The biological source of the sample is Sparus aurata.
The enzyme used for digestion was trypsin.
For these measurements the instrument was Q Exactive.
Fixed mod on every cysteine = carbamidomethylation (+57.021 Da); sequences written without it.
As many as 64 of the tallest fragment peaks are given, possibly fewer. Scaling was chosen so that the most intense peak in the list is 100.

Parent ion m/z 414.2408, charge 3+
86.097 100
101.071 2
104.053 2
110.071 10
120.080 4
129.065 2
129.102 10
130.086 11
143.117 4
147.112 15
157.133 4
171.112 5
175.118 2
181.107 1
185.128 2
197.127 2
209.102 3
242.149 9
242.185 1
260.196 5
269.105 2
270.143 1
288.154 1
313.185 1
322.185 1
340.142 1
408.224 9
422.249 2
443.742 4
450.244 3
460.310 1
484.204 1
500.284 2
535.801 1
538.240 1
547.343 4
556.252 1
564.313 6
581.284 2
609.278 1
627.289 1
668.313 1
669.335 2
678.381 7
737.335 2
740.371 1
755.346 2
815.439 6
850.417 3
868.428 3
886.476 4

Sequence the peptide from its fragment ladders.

Given a precursor m/z of 414.2408 and a charge of 3+, the neutral mass equals 1239.701 Da.

y ions in order from the C-terminus, measured from water plus a proton (19.018):
y1 147.112: +128.094 = K
y2 260.196: +113.084 = L/I
y4 460.310: +200.114 = a gap consistent with L/I + S, or T + V
y5 547.343: +87.033 = S
y6 678.381: +131.038 = M
y7 815.439: +137.058 = H
y8 886.476: +71.037 = A
MH+ - last y ion: 354.23 = a stretch of undetermined residues

Starting from a proton (1.007), the b series reads from the N-terminus:
b2 171.112: +170.105 = a gap consistent with A + V, or G + L/I
b3 242.149: +71.037 = A
b 868.428: +626.279 = a stretch of undetermined residues
Subtract the last b ion from the whole peptide (MH+, less water): 354.27 = a stretch of undetermined residues

From b 242.149, y 886.476 and the neutral mass: 113.09 = L/I
From b 868.428, y 460.310 and the neutral mass: 87.02 = S
From b 868.428, y 260.196 and the neutral mass: 113.09 = L/I

These steps get as far as <gap 170.105>ALAHMSSLLK, leaving the gaps open. Leu and Ile weigh the same, so both are written L.

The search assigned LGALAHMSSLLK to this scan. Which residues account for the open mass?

The gap of 170.105 is LG, calculated 170.106.
Its calculated mass is 1239.701 Da, and the precursor gives 1239.701.

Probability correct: 99%
Annotation:
86.10: immonium L/I
101.07: GA-28 internal
104.05: immonium M
110.07: immonium H
129.07: GA internal
129.10: y1-18
130.09: y1-17
143.12: a2
147.11: y1
157.13: AL-28 internal
171.11: b2
181.11: AH-28 internal
185.13: AL internal
209.10: AH internal
242.15: b3
242.19: y2-18
260.20: y2
269.11: HM internal
270.14: SSL-18 internal
288.15: SSL internal
313.19: GALA internal
322.19: LAH internal
340.14: AHM internal
408.22: y7^2
443.74: y8^2
460.31: y4
500.28: y9^2
535.80: y10^2
547.34: y5
564.31: y11^2
678.38: y6
815.44: y7
850.42: b9-18
868.43: b9
886.48: y8